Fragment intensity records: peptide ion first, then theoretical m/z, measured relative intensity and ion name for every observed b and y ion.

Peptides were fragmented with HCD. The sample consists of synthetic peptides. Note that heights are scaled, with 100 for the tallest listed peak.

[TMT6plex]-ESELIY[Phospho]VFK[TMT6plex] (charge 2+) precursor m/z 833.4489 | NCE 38
359.213	69	b1
376.276	92	y1
446.245	28	b2
523.344	68	y2
575.287	100	b3
622.413	34	y3
688.371	79	b4
801.456	67	b5
865.442	39	y4
978.526	22	y5
1044.485	34	b6
1091.610	17	y6
1143.554	18	b7
1220.653	2	y7
1290.622	10	b8
1307.685	14	y8

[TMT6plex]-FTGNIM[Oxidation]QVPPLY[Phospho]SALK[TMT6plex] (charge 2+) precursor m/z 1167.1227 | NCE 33
376.276	27	y1
377.239	8	b1
478.286	7	b2
489.360	9	y2
535.308	3	b3
560.397	6	y3
599.328	5	y8++
647.429	9	y4
649.351	14	b4
762.435	16	b5
890.459	4	y5
909.470	6	b6
1003.543	2	y6
1037.529	22	b7
1100.595	10	y7
1136.597	56	b8
1197.648	100	y8
1296.717	5	y9
1571.811	2	y11

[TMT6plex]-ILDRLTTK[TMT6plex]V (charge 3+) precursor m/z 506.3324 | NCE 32
118.086	3	y1
339.223	2	y4++
343.254	17	b1
364.237	45	b4++
420.779	5	b5++
456.338	13	b2
471.303	4	b6++
473.816	100	y6++
475.344	28	y2
521.827	6	b7++
531.329	5	y7++
571.365	60	b3
576.392	37	y3
587.871	31	y8++
677.440	35	y4
790.524	21	y5

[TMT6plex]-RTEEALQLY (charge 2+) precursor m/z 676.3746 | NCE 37
182.081	26	y1
295.165	10	y2
373.206	40	b4++
386.271	6	b1
408.724	48	b5++
465.266	46	b6++
487.319	1	b2
529.296	100	b7++
585.838	5	b8++
616.362	9	b3
745.404	39	b4
816.441	50	b5
929.525	47	b6
1057.584	32	b7
1170.668	1	b8

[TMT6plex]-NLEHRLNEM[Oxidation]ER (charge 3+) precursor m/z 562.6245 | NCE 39
175.119	65	y1
304.162	7	y2
344.213	21	b1
362.203	11	b4++
440.254	22	b5++
451.197	3	y3
457.297	21	b2
496.796	4	b6++
550.767	40	y8++
553.817	15	b7++
586.340	100	b3
618.338	35	b8++
671.830	3	y10++
691.856	7	b9++
694.282	4	y5
723.399	8	b4
756.377	10	b10++
807.367	6	y6

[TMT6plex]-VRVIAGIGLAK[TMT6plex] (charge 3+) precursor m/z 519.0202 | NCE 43
243.174	34	b2++
280.702	1	y3++
292.708	8	b3++
329.239	8	b1
349.250	8	b4++
376.276	55	y1
384.768	8	b5++
413.279	45	b6++
447.313	100	y2
469.821	11	b7++
485.340	6	b2
498.332	38	b8++
554.874	10	b9++
560.397	15	y3
584.408	2	b3
590.392	5	b10++
613.911	1	y10++
617.418	51	y4
697.492	2	b4
730.502	3	y5
768.529	3	b5
787.524	6	y6
825.551	18	b6
858.561	4	y7
938.635	3	b7
971.645	1	y8
995.656	13	b8
1070.714	1	y9
1108.740	3	b9
1179.777	2	b10

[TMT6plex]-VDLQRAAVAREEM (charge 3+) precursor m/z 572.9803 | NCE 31
150.058	18	y1
329.239	9	b1
421.258	19	b5++
444.266	100	b2
492.295	8	b7++
541.830	19	b8++
557.350	26	b3
577.348	13	b9++
635.282	11	y5
637.338	99	y11++
685.408	14	b4
694.851	9	y12++
734.350	11	y6
805.387	12	y7
876.424	20	y8

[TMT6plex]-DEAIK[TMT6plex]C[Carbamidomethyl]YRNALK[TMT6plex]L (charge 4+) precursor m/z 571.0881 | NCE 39
132.102	11	y1
345.197	68	b1
472.316	5	y6++
474.240	44	b2
489.360	88	y2
498.943	30	b8+++
508.313	100	b5++
536.957	13	b9+++
545.277	52	b3
553.848	10	y7++
560.636	4	b10+++
579.692	5	y10+++
588.328	45	b6++
598.331	10	b11+++
602.444	36	y3
646.385	37	y12+++
658.361	21	b4
669.860	22	b7++
673.481	25	y4
787.524	29	y5
804.932	4	b9++
896.993	9	b11++

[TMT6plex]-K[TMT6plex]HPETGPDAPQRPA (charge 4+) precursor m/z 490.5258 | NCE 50
187.108	43	y2
242.167	5	b2+++
274.518	1	b3+++
284.664	15	y5++
294.218	38	b1++
317.532	2	b4+++
343.209	19	y3
362.747	100	b2++
411.274	6	b3++
471.267	55	y4
475.795	34	b4++
526.319	7	b5++
554.829	10	b6++
568.320	69	y5
587.428	44	b1
639.357	22	y6
660.869	3	b8++
724.487	14	b2
754.384	7	y7

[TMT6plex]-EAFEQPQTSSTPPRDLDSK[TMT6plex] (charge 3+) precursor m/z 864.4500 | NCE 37
359.213	55	b1
376.276	13	y1
430.250	43	b2
463.308	100	y2
481.777	1	y6++
530.303	2	y7++
577.318	34	b3
578.335	14	y3
578.830	31	y8++
629.354	5	y9++
672.870	3	y10++
691.419	18	y4
706.361	56	b4
716.386	4	y11++
766.910	6	y12++
806.446	23	y5
830.939	4	y13++
834.419	84	b5
879.465	51	y14++
893.452	3	b14++
931.472	1	b6
943.495	11	y15++
950.966	10	b15++
1008.016	9	y16++
1059.531	8	b7
1065.021	30	b17++
1081.550	9	y17++
1108.537	3	b18++
1117.068	13	y18++
1156.652	8	y8
1160.578	3	b8
1257.700	1	y9
1431.764	2	y11
1435.690	2	b11

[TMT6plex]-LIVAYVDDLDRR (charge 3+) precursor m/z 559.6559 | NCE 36
166.114	100	y2++
175.119	23	y1
223.627	2	y3++
280.169	47	y4++
331.220	14	y2
337.683	44	y5++
343.254	19	b1
395.196	3	y6++
444.730	4	y7++
446.247	3	y3
456.338	31	b2
526.262	3	y8++
555.407	40	b3
559.331	20	y4
561.781	5	y9++
611.315	7	y10++
626.444	66	b4
667.857	10	y11++
674.358	5	y5
751.924	6	b11++
789.385	3	y6
789.507	26	b5
1003.603	10	b7
1051.517	1	y8
1118.630	8	b8
1122.554	1	y9
1346.740	12	b10